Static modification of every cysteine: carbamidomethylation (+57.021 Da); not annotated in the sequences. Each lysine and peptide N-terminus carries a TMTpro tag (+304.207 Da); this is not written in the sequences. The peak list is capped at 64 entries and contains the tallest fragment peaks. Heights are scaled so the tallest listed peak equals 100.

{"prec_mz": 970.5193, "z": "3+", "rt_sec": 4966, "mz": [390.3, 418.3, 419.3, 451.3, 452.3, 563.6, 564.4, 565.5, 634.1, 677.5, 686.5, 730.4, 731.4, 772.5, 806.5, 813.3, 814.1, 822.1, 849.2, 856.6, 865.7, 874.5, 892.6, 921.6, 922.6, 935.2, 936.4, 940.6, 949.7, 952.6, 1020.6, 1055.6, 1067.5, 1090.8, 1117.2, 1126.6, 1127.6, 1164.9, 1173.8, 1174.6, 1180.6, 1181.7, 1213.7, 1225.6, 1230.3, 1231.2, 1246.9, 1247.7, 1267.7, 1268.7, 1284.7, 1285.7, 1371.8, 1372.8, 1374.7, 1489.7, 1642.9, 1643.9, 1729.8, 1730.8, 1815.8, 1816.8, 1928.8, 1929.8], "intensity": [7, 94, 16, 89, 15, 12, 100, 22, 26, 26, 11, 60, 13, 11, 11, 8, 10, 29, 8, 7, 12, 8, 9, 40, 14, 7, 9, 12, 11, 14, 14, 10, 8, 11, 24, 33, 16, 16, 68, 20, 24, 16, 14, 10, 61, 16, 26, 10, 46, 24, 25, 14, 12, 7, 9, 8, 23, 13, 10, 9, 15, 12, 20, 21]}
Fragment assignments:
451.3 y1
564.4 y2
677.5 y3
806.5 y4
921.6 y5
1020.6 y6
1180.6 y7
1267.7 y8
849.2 y13++
892.6 y14++
1090.8 y18++
1246.9 y21++
418.3 b1
730.4 b4
940.6 b6
1055.6 b7
1126.6 b8
1213.7 b9
1284.7 b10
1371.8 b11
686.5 b11++
772.5 b13++
1642.9 b14
822.1 b14++
1729.8 b15
865.7 b15++
1117.2 b19++
1173.8 b20++
1230.3 b21++
856.6 b15-H2O++
390.3 a1
419.3 b1 isotope
452.3 y1 isotope
565.5 y2 isotope
731.4 b4 isotope
922.6 y5 isotope
1127.6 b8 isotope
1181.7 y7 isotope
1268.7 y8 isotope
1285.7 b10 isotope
1372.8 b11 isotope
1643.9 b14 isotope
1730.8 b15 isotope
What it could be:
* IPSQPLDASASGDVSCVDEILK (almost certain, 99%)
Modifications: only the fixed ones
Error: +0.4 ppm
Intensity explained: 80%
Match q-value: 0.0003
Observed mass: 2908.536 Da
Stretches of unproven order: P2-Q4, P5-L6, G12-D13

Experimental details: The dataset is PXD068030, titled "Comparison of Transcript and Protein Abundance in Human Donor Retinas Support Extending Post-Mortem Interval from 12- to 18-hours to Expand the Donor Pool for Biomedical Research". The sample under study is from Homo sapiens. Digestion enzyme: trypsin. Precursors were fragmented using CID; instrument: Orbitrap Eclipse. Expect fragment mass errors of up to 0.5 m/z.